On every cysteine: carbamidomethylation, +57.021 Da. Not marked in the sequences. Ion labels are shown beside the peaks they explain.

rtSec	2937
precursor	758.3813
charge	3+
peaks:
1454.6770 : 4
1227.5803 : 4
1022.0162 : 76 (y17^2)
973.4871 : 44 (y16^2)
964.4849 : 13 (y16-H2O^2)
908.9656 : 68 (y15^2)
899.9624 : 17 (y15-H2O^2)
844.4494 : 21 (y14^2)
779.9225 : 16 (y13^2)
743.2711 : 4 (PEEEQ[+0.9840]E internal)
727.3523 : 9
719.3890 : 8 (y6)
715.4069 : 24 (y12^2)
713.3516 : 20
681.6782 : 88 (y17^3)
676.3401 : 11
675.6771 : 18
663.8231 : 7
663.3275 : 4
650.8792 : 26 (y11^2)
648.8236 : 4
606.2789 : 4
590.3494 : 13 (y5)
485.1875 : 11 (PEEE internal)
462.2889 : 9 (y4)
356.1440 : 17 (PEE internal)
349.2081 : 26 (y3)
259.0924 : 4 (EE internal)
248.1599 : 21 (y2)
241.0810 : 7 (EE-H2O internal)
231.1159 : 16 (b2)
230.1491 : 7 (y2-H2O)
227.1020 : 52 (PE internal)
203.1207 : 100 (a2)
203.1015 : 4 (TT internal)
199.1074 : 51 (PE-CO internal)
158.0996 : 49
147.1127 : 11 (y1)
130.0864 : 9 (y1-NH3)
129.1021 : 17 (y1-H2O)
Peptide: MVPEEEQ[+0.9840]ELRAQLEQLTTK
Confidence in the match: secure, 98%
Calculated monoisotopic mass: 2272.1257 Da | Intensity explained: 85% | Protein: Retinaldehyde-binding protein 1 (RLBP1, P12271) | Observed mass: 2272.122 Da | Order not fixed by the main ion series: M1-V2, L9-L13

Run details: The specimen is from Homo sapiens. Digestion was done with trypsin. Fragmented by HCD.